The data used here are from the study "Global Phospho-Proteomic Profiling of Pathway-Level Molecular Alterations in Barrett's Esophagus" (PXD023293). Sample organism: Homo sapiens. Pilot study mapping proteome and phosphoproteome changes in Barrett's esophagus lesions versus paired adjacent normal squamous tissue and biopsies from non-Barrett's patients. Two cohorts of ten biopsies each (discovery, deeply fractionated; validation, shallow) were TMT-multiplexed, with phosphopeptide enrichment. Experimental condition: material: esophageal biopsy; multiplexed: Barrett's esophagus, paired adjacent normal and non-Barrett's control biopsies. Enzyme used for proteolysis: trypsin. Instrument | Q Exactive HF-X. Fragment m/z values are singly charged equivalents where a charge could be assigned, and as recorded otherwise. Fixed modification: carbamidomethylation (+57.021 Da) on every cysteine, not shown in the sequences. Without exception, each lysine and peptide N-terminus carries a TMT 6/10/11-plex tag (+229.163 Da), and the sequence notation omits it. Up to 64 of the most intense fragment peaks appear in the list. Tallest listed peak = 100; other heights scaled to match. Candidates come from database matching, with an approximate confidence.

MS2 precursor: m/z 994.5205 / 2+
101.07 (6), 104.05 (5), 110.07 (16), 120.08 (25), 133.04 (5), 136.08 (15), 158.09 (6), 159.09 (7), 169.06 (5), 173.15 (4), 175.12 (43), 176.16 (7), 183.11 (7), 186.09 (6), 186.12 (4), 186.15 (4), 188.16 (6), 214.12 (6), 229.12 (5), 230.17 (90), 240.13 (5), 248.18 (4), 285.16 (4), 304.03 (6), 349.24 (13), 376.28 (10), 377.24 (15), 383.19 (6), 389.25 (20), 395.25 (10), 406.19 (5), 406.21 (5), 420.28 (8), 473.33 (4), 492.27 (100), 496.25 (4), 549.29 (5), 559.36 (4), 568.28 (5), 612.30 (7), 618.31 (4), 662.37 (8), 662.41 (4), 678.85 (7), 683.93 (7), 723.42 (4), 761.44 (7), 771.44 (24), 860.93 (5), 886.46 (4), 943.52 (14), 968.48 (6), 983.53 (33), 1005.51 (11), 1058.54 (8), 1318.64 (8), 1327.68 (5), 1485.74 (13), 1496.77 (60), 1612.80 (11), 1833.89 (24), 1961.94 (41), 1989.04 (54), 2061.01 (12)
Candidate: FN[Deamidated]GIVEDFNYGTLLR, 98%
Molecular formula: C89[13C]4H139N20[15N]O27
Explained intensity: 49%
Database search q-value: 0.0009
From protein: Protein PBDC1 (PBDC1, Q9BVG4)
Measured neutral mass: 1987.026 Da
Peaks accounted for:
101.07 6 unknown
104.05 5 unknown
110.07 16 unknown
120.08 25 immonium F
133.04 5 unknown
136.08 15 immonium Y
158.09 6 y1-NH3
159.09 7 unknown
169.06 5 unknown
173.15 4 unknown
175.12 43 y1
176.16 7 unknown
183.11 7 unknown
186.09 6 unknown
186.12 4 unknown
186.15 4 unknown
188.16 6 unknown
214.12 6 unknown
229.12 5 unknown
230.17 90 tag ion
240.13 5 unknown
248.18 4 unknown
285.16 4 unknown
304.03 6 unknown
349.24 13 a1
376.28 10 unknown
377.24 15 b1
383.19 6 unknown
389.25 20 unknown
395.25 10 unknown
406.19 5 unknown
406.21 5 unknown
420.28 8 unknown
473.33 4 unknown
492.27 100 b2
496.25 4 unknown
549.29 5 b3
559.36 4 y5
568.28 5 unknown
612.30 7 unknown
618.31 4 unknown
662.37 8 b4
662.41 4 unknown
678.85 7 unknown
683.93 7 unknown
723.42 4 unknown
761.44 7 b5
771.44 24 unknown
860.93 5 unknown
886.46 4 unknown
943.52 14 unknown
968.48 6 unknown
983.53 33 y8
1005.51 11 b7
1058.54 8 unknown
1318.64 8 unknown
1327.68 5 unknown
1485.74 13 unknown
1496.77 60 y13
1612.80 11 unknown
1833.89 24 unknown
1961.94 41 unknown
1989.04 54 unknown
2061.01 12 unknown